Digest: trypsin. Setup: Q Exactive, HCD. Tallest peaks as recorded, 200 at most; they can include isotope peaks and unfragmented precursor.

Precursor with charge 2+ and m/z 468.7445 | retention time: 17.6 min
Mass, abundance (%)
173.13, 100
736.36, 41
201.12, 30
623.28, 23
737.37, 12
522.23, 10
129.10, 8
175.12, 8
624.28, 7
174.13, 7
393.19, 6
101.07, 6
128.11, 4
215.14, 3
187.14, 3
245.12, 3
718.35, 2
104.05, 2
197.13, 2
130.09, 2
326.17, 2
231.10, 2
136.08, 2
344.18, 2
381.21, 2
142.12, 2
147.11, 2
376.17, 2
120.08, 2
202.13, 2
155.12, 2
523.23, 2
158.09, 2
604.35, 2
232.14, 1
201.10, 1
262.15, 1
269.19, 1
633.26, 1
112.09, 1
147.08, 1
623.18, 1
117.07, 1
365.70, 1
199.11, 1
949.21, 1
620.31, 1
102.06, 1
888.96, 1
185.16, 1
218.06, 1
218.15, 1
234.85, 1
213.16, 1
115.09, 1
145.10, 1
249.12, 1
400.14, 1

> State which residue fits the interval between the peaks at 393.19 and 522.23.
Between the peaks lies a gap of 129.04, matching glutamate (E), for which the residue mass is 129.04.

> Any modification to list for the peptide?
None.

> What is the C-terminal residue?
Arginine, i.e. R.

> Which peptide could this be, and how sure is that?
TVITEMSR - 0.99

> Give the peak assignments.
175.12 y1 | 262.15 y2 | 393.19 y3 | 522.23 y4 | 623.28 y5 | 736.36 y6 | 201.12 b2 | 158.09 y1-17 | 245.12 y2-17 | 376.17 y3-17 | 718.35 y6-18 | 173.13 a2 | 185.16 internal-VI-28 | 187.14 internal-IT-28 | 197.13 internal-IT-18 | 213.16 internal-VI | 215.14 internal-IT | 231.10 internal-TE | 326.17 internal-ITE-18 | 344.18 internal-ITE | 102.06 E immonium | 104.05 M immonium | 112.09 R-17 immonium | 174.13 a2 13C | 202.13 b2 13C | 624.28 y5 13C | 737.37 y6 13C

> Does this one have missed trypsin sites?
None were missed.